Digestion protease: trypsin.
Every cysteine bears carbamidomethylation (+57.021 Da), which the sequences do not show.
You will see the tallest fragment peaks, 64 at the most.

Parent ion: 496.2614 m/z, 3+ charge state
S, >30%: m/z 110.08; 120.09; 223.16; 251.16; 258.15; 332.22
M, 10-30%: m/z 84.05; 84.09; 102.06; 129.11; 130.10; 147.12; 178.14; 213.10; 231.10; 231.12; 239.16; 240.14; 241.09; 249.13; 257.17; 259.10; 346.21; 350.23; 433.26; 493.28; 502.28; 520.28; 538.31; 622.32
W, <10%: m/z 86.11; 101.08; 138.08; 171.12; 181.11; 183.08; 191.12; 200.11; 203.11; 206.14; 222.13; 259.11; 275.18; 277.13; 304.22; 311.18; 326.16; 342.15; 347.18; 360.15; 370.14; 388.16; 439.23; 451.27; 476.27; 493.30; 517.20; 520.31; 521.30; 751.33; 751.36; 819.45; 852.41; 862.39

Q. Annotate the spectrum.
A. y2 = 275.18, y3 = 346.21, y4 = 493.28, y5 = 622.32, y6 = 751.36, y7 = 852.41, b3 = 350.23, b4 = 451.27, b5 = 538.31, b4-H2O = 433.26, b5-H2O = 520.28

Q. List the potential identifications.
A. HLVTSPTEEFAQK, probability 99%

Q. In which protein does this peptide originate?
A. Small ribosomal subunit protein bS1 (rpsA, P56008, Helicobacter pylori), residues 445 to 457.

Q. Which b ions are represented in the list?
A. b3, b4 and b5.

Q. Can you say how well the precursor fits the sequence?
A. Calculation gives m/z 496.2561, hence an error of +10.8 ppm.

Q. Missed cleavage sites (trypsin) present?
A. No.